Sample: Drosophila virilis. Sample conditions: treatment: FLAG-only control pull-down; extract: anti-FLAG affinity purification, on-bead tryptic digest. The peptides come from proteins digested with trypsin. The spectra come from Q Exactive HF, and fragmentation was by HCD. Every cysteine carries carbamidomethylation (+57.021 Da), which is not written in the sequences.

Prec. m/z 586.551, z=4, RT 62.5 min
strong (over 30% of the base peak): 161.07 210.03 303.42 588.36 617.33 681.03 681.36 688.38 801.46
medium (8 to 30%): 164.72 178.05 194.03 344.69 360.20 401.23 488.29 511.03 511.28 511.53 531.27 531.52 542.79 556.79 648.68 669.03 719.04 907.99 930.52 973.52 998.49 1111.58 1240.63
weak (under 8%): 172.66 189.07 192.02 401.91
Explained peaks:
- y3 +QGR, 360.20
- y4 +K, 488.29
- y5 +E, 617.33
- y6 +A, 688.38
- y6^2+, 344.69
- y7 +L, 801.46
- y7^2+, 401.23
- y8 +E, 930.52
- y15^2+, 907.99
- y16^3+ +E, 648.68
- y17^3+ +P, 681.03
- y17^4+, 511.03
- y18^3+ +N, 719.04
- b2 +GM, 189.07
- a2, 161.07
- y17^4+ isotope, 511.28
- y17^4+ 2nd isotope, 511.53
- y17^3+ isotope, 681.36
Potential peptides:
#1 GMNPELERLMELELAEKQGR (near certain)
Mods: none
Chemical formula: C98H167N29O33S2
Monoisotopic mass: 2342.1723 Da
Intensity explained: 56%
Cleavages seen: 10 of 19
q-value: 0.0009
Protein: M-phase phosphoprotein 6 (Dvir\GJ16137, B4MDN7)
Location: 75-94
Species: Drosophila virilis
Residues the ladder does not order: G1-M2, L6-L12, Q18-R20